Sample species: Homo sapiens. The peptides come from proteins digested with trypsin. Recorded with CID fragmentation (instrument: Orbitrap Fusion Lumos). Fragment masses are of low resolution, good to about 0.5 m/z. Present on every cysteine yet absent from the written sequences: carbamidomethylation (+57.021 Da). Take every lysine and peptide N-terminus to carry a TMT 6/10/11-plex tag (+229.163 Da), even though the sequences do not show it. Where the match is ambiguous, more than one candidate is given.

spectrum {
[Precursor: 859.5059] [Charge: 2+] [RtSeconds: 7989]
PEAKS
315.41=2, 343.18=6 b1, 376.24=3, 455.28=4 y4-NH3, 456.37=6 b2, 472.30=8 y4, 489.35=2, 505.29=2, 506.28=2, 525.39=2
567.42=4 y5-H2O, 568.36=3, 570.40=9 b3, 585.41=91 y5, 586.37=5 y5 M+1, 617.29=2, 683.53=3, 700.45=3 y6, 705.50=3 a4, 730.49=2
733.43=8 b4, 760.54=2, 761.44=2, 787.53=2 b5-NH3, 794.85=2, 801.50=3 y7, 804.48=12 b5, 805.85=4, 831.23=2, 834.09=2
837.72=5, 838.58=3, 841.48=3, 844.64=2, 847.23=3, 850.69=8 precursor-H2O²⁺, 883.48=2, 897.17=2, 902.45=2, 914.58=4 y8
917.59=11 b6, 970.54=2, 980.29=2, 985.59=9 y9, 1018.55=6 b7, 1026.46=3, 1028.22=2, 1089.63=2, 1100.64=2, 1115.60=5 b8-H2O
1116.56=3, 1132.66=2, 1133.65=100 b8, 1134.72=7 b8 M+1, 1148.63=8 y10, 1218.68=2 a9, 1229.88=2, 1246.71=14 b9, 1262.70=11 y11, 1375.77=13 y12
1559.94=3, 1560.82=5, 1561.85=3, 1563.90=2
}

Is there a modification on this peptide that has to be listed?
No, nothing to report.

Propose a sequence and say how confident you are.
ILNYALTDIPSLR, 99%

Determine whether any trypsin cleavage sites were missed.
Zero missed sites.

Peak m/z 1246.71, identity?
Ion: b9. m/z: 1246.71. Corresponds to the first 9 residues (ILNYALTDI), charge 1+.

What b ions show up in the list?
b1, b2, b3, b4, b5, b6, b7, b8 and b9.